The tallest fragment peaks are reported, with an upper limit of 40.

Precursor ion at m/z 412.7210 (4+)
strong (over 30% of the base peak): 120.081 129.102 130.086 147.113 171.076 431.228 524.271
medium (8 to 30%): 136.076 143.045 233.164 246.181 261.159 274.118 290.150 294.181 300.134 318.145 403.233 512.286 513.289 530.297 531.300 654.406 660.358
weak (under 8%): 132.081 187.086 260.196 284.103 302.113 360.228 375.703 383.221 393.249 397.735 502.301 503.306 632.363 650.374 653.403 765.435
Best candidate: [Carbamidomethyl]-ALRSQHVYDNFLK - 25%; alternatively ALRSQH[Carbamidomethyl]VYDNFLK - 10%
Neutral mass: 1646.855 Da
Identified fragments (first sequence): immonium F 120.081 | y1-18 129.102 | y1-17 130.086 | immonium Y 136.076 | y1 147.113 | y2 260.196 | y4^2 261.159 | b6^2 375.703

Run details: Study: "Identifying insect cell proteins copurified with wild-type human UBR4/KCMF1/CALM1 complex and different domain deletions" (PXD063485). Organism: Trichoplusia ni. Recorded for this sample: strain: High Five cells; material: purified recombinant human UBR4/KCMF1/CALM1 complex with copurified insect proteins; extract: HisTrap affinity and size-exclusion purification. enzyme=trypsin. Fragmentation by HCD; spectra measured on Orbitrap Exploris 480.